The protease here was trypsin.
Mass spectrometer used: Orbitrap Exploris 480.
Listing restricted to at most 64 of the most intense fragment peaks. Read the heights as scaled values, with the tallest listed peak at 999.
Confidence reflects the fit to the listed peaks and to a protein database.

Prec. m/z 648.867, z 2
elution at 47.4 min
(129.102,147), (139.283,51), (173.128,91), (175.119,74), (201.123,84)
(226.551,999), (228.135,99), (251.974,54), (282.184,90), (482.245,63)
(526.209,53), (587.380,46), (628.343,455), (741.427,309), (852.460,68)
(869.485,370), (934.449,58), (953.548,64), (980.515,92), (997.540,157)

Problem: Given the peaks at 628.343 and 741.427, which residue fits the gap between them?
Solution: With a residue mass of 113.084, leucine or isoleucine (L/I) matches the gap of 113.084.

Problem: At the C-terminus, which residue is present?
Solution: Glutamate, symbol E.

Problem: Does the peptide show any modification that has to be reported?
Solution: No, there is none to report.

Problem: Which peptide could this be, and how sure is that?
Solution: LSVQQLGARPVE (confident)

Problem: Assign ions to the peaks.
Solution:
y_6: 628.34
y_7 +L: 741.43
y_8 +Q: 869.49
y_9 +Q: 997.54
b_2 +LS: 201.12
b_9: 953.55
y_8-NH3: 852.46
y_9-NH3: 980.52
b_3-H2O: 282.18
a_2: 173.13
internal-VQ: 228.14

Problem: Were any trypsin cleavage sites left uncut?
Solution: Zero missed sites.